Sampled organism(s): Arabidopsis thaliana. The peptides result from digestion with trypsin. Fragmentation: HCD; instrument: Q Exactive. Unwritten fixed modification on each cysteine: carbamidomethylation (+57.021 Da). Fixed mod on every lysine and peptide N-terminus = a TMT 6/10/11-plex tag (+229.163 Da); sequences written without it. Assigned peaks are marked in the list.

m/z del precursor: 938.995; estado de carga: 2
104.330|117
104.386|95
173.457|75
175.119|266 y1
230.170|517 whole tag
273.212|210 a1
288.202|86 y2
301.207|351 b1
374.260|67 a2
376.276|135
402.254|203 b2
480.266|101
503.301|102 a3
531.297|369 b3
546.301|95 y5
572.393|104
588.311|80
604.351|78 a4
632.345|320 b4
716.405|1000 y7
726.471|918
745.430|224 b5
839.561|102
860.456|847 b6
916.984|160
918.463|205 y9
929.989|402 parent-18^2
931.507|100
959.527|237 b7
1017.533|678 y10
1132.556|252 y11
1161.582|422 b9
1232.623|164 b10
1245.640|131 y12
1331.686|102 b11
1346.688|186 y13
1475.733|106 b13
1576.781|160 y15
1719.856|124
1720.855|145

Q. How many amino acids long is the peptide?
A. A total of 16 residues.

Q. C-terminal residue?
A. Arginine (R).

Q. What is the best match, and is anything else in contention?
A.
#1 ATETIDVSDAVGSNIR, probability 99%

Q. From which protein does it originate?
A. NADH dehydrogenase [ubiquinone] iron-sulfur protein 1, mitochondrial (EMB1467, Q9FGI6), residues 289 to 304 (other genes whose proteins hold it: 5).